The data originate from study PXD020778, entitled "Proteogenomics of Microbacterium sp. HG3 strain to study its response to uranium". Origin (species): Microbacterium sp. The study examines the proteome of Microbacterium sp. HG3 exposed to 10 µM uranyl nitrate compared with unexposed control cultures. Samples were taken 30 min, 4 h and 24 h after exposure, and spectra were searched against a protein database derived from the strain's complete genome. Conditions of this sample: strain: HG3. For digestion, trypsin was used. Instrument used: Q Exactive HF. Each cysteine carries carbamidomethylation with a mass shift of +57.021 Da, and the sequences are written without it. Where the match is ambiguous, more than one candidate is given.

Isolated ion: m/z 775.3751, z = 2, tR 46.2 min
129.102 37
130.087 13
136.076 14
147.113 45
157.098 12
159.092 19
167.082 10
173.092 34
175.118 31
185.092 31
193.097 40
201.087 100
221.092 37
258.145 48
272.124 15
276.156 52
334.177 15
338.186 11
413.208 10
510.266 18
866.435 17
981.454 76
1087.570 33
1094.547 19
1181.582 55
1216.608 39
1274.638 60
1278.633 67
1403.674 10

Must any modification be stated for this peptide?
Nope.

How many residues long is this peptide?
Its length is 14 residues.

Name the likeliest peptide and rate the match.
AEAPSIDEQVTAYR [0.99]

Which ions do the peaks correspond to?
{"136.076": "Imm-Y", "157.098": "int. PS-CO", "167.082": "int. PS-H2O", "173.092": "a2", "175.118": "y1", "185.092": "int. PS", "201.087": "b2", "272.124": "b3", "338.186": "y2", "510.266": "y4", "866.435": "y7", "981.454": "y8", "1094.547": "y9", "1181.582": "y10", "1278.633": "y11"}
Further peaks fit a co-eluting peptide: GYIEGQLRELDEK (2+, m/z 775.40): y1 147.113, b2 221.092, y2 276.156, b3 334.177, y9 1087.570, b11 1274.638, b12 1403.674